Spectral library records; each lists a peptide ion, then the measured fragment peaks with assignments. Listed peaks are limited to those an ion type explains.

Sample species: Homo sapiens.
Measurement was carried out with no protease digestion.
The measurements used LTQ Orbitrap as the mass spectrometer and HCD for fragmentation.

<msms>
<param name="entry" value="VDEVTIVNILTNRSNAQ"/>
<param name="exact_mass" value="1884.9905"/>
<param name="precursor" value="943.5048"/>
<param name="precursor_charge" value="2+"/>
<mass_to_charge>215.102 245.075 344.143 443.212 445.192 526.248 544.258 575.286 639.332 657.344 689.332 790.378 903.463 1016.542 1130.586 1212.624 1229.653 1342.740 1443.785 1467.806</mass_to_charge>
<RelativeIntensity>24 21 43 14 12 28 13 10 16 11 15 39 66 24 100 12 88 31 47 9</RelativeIntensity>
<ion>"b2" "int DE" "b3" "b4" "int DEVT" "b5-H2O" "b5" "y5" "b6-H2O" "b6" "y6" "y7" "y8" "y9" "y10" "y11-NH3" "y11" "y12" "y13" "b13"</ion>
</msms>
Confidence in the match: near certain